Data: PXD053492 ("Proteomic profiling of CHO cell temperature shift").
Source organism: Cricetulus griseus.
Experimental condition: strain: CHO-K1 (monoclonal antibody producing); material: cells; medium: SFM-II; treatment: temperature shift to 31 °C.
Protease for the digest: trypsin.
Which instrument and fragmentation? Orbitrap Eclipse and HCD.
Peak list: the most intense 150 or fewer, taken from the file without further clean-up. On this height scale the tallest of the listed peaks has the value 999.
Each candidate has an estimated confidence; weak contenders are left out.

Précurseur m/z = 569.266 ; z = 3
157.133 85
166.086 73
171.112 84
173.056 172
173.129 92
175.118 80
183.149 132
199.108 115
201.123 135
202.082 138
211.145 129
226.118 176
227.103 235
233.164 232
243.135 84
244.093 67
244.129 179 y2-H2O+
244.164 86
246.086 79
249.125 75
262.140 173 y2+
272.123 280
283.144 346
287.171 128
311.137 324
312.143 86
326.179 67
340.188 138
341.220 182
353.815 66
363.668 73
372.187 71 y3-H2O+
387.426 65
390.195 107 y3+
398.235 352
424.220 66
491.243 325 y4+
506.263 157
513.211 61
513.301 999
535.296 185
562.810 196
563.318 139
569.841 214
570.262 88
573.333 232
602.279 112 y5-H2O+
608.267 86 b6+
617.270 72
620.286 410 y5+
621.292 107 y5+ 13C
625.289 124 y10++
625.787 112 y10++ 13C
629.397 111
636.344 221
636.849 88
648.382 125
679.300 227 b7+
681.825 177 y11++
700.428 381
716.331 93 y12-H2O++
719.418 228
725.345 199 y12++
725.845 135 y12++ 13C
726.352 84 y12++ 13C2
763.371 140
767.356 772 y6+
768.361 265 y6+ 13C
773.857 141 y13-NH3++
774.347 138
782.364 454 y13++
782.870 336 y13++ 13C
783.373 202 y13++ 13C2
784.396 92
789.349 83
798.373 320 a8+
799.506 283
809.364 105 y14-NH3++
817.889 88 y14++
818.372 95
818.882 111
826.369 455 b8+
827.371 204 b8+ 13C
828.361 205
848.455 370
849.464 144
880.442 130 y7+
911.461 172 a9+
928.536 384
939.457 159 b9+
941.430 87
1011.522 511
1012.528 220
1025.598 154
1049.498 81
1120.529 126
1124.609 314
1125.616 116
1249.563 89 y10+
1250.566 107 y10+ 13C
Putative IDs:
1. AANSLEAFIFETQDK and a sodium ion in place of a proton (+21.982 Da), position not fixed by the fragments 90%
Measured neutral mass: 1704.776 Da